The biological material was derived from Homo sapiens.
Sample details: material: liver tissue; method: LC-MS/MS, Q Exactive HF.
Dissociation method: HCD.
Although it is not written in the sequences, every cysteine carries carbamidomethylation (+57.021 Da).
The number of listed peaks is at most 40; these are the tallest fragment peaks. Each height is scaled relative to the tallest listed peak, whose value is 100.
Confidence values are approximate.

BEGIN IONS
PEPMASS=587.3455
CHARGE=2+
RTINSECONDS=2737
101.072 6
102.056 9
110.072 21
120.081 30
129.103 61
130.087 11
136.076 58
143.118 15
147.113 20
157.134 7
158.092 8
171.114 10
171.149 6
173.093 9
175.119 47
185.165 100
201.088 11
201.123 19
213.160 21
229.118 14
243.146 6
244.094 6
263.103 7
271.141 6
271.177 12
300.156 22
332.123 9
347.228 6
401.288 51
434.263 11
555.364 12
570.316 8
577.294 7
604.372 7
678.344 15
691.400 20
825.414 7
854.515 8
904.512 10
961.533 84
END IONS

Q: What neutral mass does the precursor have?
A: Neutral mass: 1172.676 Da; formula: (m/z − 1.00728) × 2.

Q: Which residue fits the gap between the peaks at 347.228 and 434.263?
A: The difference is 87.035, which corresponds to serine (S), residue mass 87.032.

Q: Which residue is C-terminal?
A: K (lysine).

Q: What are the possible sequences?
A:
- VIGGGVSGLSSIK	almost certain, 99%

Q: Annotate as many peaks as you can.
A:
y1-H2O: 129.103
y1-NH3: 130.087
y1: 147.113
a2: 185.165
b2: 213.160
GGGV internal: 271.141
y3: 347.228
y4: 434.263
y6: 604.372
y7: 691.400
y10: 904.512
y11: 961.533

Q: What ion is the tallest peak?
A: m/z: 185.165 | Ion: a2 | Description: the first 2 residues (VI), charge 1+, minus CO